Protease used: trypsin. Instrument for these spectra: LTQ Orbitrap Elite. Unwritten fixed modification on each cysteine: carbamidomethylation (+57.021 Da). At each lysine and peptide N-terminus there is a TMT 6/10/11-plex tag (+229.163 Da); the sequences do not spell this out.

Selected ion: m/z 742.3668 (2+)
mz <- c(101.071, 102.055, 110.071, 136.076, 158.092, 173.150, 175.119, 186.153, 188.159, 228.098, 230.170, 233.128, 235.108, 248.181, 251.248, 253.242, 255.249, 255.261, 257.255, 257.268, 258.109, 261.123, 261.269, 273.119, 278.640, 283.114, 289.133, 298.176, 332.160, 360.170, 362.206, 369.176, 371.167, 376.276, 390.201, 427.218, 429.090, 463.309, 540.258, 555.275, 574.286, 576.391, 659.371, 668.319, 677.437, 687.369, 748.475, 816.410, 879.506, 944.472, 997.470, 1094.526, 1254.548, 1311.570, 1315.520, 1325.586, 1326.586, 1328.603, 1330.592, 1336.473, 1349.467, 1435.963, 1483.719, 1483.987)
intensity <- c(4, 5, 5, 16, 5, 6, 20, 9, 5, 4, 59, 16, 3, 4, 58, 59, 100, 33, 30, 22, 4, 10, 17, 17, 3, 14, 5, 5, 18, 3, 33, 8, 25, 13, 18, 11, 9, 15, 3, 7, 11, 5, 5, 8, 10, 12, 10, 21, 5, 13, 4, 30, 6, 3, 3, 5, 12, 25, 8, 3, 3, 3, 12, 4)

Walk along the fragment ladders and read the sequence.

Neutral mass 1482.719 Da (precursor m/z 742.3668, 2+).

y series, read from the C-terminus, beginning at water plus a proton (19.018):
y1 175.119: +156.101 = R
y? 540.258: +365.139 = an unread stretch
y? 668.319: +128.061 = Q
y? 997.470: +329.151 = an unread stretch
y? 1094.526: +97.056 = P
Gap between the last y ion and the whole peptide (MH+): 389.20 = C(+57.02) with the terminal +229.16

b series, read from the N-terminus, beginning at a proton (1.007):
b1 390.201: +389.194 = C(+57.02) with the terminal +229.16
b3 574.286: +184.085 = a gap consistent with P + S
b4 687.369: +113.083 = L/I
b5 816.410: +129.041 = E
b6 944.472: +128.062 = Q

Joining the ladders at b 574.286 and y 997.470: 87.02 = S

Partial sequence: CPSLEQ<365.139>R. L stands for leucine or isoleucine, which have the same mass.

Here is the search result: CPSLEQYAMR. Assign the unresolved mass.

365.139 Da is YAM, whose residues add up to 365.141.
Calculated mass 1482.716 Da; observed 1482.719 Da.

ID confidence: 0.99
Assigned peaks: y1 (175.12), y4 (540.26), y5 (668.32), y8 (997.47), y9 (1094.53), b1 (390.20), b3 (574.29), b4 (687.37), b5 (816.41), b6 (944.47), y1-NH3 (158.09), y2-NH3 (289.13), y3-NH3 (360.17), a1 (362.21), a4 (659.37), prec (1483.72), internal PSL (298.18), internal PSLE (427.22), internal PSLEQ (555.28), immonium Q (101.07), immonium E (102.06), immonium Y (136.08), cleaved tag (230.17)